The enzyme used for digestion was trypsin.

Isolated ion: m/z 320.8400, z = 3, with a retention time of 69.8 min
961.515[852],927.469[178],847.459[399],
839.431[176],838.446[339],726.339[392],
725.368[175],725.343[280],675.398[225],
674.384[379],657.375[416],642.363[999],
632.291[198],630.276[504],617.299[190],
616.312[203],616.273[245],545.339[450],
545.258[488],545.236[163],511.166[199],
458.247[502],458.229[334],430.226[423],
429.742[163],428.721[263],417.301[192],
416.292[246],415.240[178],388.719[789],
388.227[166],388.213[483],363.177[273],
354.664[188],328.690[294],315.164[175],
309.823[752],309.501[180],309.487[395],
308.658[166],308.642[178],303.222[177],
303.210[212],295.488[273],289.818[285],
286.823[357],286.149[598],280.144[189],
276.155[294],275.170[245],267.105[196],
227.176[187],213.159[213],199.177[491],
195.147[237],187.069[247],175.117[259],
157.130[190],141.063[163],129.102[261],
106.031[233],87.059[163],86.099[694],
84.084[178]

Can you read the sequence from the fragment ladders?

Precursor m/z = 320.8400, charge = 3+, neutral mass = 959.498 Da.

y ions in order from the C-terminus, measured from water plus a proton (19.018):
y1 175.117: +156.099 = R
y2 303.210: +128.093 = K
y3 416.292: +113.082 = L/I
y4 545.339: +129.047 = E
y5 674.384: +129.045 = E
Last y ion to whole peptide (MH+): 286.12 = residues left unassigned

Result: {286.12}EELKR, incomplete where a mass is shown. Mass does not tell L from I, so L stands for either.

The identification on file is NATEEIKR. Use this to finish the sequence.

286.12: NAT, 286.128 by calculation
Calculated mass 959.504 Da; observed 959.498 Da.

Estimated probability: 0.99
Peaks accounted for: 86.099 [imm. L/I], 175.117 [y1], 303.210 [y2], 315.164 [precursor-NH3+++], 328.690 [y5-H2O++], 388.213 [y6++], 416.292 [y3], 545.339 [y4], 674.384 [y5]